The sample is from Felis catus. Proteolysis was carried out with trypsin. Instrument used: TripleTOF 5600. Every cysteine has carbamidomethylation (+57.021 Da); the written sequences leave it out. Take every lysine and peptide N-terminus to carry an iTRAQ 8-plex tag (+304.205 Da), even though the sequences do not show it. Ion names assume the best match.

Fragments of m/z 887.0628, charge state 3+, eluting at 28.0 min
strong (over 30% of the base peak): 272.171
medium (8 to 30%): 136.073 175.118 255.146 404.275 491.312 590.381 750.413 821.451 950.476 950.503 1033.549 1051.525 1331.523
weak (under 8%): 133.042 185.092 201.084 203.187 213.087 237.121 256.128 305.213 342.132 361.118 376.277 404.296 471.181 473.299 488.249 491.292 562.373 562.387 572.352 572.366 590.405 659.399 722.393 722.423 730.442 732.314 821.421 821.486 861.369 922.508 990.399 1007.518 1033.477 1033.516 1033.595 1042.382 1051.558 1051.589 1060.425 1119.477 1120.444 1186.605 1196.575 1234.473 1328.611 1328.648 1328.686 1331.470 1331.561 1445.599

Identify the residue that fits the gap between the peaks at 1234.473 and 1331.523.
Gap 97.050: proline (P), residue mass 97.053.

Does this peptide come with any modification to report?
No.

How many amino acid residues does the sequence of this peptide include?
Peptide length = 20 residues.

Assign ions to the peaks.
272.171 -> y2 | 404.275 -> b1 | 750.413 -> b4 | 136.073 -> imm. Y | 175.118 -> y1 | 821.451 -> b5 | 1331.523 -> y11 | 491.312 -> b2 | 590.381 -> b3 | 950.503 -> b6 | 255.146 -> y2-NH3 | 1051.525 -> b7 | 213.087 -> internal-PD | 473.299 -> b2-H2O | 342.132 -> internal-PDE | 1033.516 -> b7-H2O | 572.366 -> b3-H2O | 990.399 -> y8 | 361.118 -> internal-CAE | 1234.473 -> y10 | 732.314 -> y6 | 305.213 -> cleaved tag | 488.249 -> y4 | 1328.648 -> b9 | 133.042 -> imm. C(cam) | 861.369 -> y7 | 562.387 -> a3 | 185.092 -> internal-PD-CO | 1196.575 -> b8-H2O

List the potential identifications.
VSVCAETYNPDEEEEDTDPR (99%)

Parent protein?
cAMP-dependent protein kinase type II-alpha regulatory subunit (PRKAR2A, A0ABI8AAM4), residues 95 to 114.

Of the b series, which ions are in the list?
b1, b2, b3, b4, b5, b6, b7 and b9.

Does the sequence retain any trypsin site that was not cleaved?
None were missed.